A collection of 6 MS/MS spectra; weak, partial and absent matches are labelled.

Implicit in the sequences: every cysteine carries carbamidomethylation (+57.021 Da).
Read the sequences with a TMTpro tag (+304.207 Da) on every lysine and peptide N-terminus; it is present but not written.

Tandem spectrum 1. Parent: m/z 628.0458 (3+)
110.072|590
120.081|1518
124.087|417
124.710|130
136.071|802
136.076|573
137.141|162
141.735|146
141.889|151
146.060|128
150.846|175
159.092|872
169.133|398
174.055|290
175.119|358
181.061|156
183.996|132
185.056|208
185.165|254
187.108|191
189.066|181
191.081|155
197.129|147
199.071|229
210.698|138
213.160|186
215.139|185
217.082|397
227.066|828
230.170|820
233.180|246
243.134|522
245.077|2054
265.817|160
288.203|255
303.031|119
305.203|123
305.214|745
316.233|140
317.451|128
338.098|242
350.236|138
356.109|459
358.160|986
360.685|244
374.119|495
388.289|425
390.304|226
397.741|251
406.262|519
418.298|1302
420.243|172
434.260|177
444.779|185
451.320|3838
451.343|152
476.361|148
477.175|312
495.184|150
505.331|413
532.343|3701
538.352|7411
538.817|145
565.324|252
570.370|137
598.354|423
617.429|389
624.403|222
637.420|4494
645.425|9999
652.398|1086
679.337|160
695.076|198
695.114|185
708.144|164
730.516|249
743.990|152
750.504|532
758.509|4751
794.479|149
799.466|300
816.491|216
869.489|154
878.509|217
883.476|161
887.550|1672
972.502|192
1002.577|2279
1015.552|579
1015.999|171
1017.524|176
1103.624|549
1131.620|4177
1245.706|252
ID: LNLLEDEIVSK picked at isotope +1 (high)
Molecular formula: C72[13C]14H147N15[15N]4O26
Calculated mass: 1880.1116 Da
Peak annotations:
645.425: b3
538.352: y2
758.509: b4
637.420: y3
1131.620: b7
451.320: y1
532.343: b2
1002.577: b6
245.077: internal ED
887.550: b5
418.298: b1
358.160: internal LED
227.066: internal ED-H2O
305.214: cleaved tag
1103.624: a7
750.504: y4
243.134: internal LE
374.119: internal EDE
356.109: internal EDE-H2O
217.082: internal ED-CO
617.429: a3
185.165: internal IV-CO
730.516: a4
390.304: a1
187.108: internal VS
213.160: internal IV
215.139: internal LE-CO

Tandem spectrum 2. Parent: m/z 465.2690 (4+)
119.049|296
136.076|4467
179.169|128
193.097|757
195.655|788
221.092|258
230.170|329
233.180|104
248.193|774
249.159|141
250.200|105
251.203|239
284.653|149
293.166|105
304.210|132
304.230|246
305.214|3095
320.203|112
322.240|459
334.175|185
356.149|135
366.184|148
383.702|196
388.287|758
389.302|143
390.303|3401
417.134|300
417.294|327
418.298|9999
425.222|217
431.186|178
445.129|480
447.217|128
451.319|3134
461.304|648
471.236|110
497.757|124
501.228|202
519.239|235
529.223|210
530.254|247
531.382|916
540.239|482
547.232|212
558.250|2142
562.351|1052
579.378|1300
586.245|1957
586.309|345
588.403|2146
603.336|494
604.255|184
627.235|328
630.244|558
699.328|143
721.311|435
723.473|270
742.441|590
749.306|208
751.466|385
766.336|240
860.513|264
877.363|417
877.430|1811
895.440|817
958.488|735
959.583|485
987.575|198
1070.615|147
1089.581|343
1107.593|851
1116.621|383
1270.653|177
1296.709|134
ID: IIGYLVEYQK + an aluminium ion in place of three protons (+23.958 Da) (site open) (fairly high)
Peak annotations:
418.298: b1
136.076: immonium Y
390.303: a1
451.319: y1
305.214: cleaved tag
588.403: b3
877.430: y4-H2O
579.378: y2
562.351: y2-NH3
531.382: b2
1107.593: y6
895.440: y4
193.097: internal GY-CO
742.441: y3
445.129: internal E(+23.96)YQ
751.466: b4
1116.621: b7
1089.581: y6-H2O
723.473: a4
221.092: internal GY
529.223: internal YLVE(+23.96)
334.175: internal IGY
1270.653: y7
497.757: y5 2+

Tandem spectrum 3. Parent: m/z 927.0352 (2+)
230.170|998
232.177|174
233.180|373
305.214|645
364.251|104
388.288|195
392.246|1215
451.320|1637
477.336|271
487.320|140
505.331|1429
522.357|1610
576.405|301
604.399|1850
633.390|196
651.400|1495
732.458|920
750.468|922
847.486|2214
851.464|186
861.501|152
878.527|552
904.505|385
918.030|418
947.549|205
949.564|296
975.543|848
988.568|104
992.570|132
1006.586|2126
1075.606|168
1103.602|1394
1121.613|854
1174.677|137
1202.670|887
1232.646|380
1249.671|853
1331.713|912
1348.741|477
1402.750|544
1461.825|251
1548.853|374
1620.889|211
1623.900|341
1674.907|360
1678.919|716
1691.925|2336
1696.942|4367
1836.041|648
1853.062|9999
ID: SLVQN(+0.98)GAQVEAK (high)
Molecular formula: C68[13C]14H139N17[15N]4O26
Calculated mass: 1852.0551 Da
Peak annotations:
1853.062: precursor
847.486: b5
1006.586: y7
604.399: b3
451.320: y1
522.357: y2
651.400: y3
505.331: b2
1103.602: b8
392.246: b1
750.468: y4
732.458: b4
1331.713: b10
1202.670: b9
1121.613: y8
1249.671: y9
975.543: b7
305.214: cleaved tag
878.527: y5
1402.750: b11
1348.741: y10
918.030: precursor-H2O 2+
904.505: b6
1232.646: y9-NH3
576.405: a3
949.564: y6
477.336: a2
1461.825: y11
947.549: a7
633.390: y3-H2O
1075.606: a8
861.501: y5-NH3
487.320: b2-H2O
1174.677: a9
364.251: a1
988.568: y7-H2O

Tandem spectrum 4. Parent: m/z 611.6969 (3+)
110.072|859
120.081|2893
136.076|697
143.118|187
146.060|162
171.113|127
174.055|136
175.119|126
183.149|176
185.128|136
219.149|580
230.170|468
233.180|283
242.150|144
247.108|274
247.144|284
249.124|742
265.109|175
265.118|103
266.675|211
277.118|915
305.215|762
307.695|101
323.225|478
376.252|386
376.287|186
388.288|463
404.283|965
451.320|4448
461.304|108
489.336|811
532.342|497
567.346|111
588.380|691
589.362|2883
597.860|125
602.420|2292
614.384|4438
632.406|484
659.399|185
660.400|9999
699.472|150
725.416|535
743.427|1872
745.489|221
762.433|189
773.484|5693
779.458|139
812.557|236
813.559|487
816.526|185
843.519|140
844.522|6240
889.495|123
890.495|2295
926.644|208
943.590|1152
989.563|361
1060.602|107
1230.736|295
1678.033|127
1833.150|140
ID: VQGALAVFEYK (high)
Molecular formula: C74[13C]14H139N15[15N]4O22
Calculated mass: 1832.0693 Da
Peptide ends: one end was not made by the enzyme
Peak annotations:
660.400: b4
844.522: b6
773.484: b5
451.320: y1
614.384: y2
120.081: immonium F
589.362: b3
890.495: y4
743.427: y3
943.590: b7
404.283: b1
277.118: internal FE
305.215: cleaved tag
249.124: internal FE-CO
136.076: immonium Y
219.149: internal VF-CO
725.416: y3-H2O
532.342: b2
632.406: a4
989.563: y5
247.144: internal VF
745.489: a5
143.118: internal AV-CO
376.287: a1
816.526: a6
242.150: internal GAL
185.128: internal AL
171.113: internal AV
1060.602: y6
307.695: y2 2+

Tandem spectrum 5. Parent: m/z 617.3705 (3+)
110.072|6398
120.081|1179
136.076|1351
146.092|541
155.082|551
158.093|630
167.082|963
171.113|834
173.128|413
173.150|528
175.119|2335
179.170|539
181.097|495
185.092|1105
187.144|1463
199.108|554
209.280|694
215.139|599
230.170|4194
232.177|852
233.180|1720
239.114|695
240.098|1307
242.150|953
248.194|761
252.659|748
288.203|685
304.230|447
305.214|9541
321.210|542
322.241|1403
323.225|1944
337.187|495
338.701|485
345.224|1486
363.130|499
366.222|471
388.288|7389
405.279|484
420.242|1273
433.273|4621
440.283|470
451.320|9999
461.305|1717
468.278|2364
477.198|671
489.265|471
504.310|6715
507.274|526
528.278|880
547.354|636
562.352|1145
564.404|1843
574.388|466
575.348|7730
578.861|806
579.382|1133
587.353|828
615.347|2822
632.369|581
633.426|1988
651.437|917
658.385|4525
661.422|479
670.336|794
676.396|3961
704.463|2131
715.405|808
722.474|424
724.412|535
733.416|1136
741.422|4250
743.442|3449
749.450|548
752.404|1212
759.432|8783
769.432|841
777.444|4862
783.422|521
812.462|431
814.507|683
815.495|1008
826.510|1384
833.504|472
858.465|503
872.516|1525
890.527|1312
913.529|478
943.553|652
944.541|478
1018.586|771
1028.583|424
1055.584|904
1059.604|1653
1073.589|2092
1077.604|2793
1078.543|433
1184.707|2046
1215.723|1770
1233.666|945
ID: unassigned

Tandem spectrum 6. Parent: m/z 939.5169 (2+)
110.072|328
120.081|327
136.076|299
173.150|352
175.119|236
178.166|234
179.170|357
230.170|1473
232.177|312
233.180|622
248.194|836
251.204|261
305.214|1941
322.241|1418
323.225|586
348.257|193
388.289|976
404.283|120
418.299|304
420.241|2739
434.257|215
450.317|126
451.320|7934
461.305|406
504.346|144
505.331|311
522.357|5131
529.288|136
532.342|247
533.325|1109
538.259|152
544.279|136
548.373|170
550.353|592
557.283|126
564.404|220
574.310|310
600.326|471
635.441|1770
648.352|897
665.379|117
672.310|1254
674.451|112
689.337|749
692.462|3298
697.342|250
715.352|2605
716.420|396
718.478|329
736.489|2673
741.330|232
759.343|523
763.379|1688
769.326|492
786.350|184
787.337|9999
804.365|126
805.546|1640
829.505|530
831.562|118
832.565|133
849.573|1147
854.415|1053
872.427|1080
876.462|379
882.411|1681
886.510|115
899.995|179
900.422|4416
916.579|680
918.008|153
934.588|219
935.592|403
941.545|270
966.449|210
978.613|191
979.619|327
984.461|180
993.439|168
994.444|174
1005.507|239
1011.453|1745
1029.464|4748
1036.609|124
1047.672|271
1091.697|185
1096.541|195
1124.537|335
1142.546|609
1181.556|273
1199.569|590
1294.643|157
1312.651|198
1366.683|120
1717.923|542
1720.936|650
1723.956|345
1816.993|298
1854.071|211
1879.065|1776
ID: DIDDLEITLAK with an aluminium ion in place of three protons (+23.958 Da); the site is not settled (low); DIDDLELTLAK with an aluminium ion in place of three protons (+23.958 Da); the site is not settled (low)
Peak annotations (best match):
787.337: b4
451.320: y1
522.357: y2
1029.464: b6
900.422: b5
420.241: b1
736.489: y4
305.214: cleaved tag
635.441: y3
1011.453: b6-H2O
882.411: b5-H2O
849.573: y5
533.325: b2
872.427: a5
648.352: b3
1142.546: b7
759.343: a4
769.326: b4-H2O
1124.537: b7-H2O
718.478: y4-H2O
505.331: a2
978.613: y6
1091.697: y7
504.346: y2-H2O
831.562: y5-H2O

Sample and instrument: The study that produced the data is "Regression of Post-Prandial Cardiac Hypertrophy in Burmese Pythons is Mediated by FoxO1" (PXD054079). Organism(s): Python bivittatus. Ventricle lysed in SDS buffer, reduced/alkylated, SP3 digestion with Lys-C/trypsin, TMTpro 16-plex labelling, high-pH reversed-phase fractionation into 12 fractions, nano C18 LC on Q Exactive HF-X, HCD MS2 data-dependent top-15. Peptides were generated by digestion with trypsin. Measured on Q Exactive HF-X. Where isotope peaks gave a fragment's charge, it was converted to its singly charged m/z.